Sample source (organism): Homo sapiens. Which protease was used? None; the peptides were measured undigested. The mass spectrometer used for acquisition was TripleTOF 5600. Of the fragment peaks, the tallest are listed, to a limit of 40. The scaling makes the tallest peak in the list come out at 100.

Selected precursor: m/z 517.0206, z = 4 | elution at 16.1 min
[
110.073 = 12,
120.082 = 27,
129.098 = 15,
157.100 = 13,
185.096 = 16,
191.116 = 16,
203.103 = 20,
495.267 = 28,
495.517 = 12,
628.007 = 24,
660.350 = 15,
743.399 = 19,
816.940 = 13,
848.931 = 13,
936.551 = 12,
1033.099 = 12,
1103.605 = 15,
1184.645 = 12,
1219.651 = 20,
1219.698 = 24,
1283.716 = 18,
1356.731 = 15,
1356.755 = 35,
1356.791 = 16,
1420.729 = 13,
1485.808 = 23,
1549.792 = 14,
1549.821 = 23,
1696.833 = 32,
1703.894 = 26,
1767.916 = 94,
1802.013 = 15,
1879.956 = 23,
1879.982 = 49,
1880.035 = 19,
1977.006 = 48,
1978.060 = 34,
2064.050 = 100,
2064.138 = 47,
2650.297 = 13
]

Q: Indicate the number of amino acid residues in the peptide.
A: 19 residues.

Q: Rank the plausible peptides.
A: SPLAFEHVM(+15.99)TRGVRPPAPS, firm

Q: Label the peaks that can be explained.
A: 1767.916 [y16], 1356.755 [y13-CH4SO], 1978.060 [y18], 1696.833 [y15], 495.267 [y18⁴⁺], 120.082 [Imm-F], 1219.698 [y12-CH4SO], 1485.808 [y14-CH4SO], 203.103 [y2], 1283.716 [y12], 185.096 [b2], 1549.792 [y14], 1420.729 [y13], 816.940 [y15-CH4SO²⁺], 157.100 [a2], 848.931 [y15²⁺], 936.551 [y9], 110.073 [Imm-H], 1184.645 [y11], 495.517 [y18⁴⁺ iso1]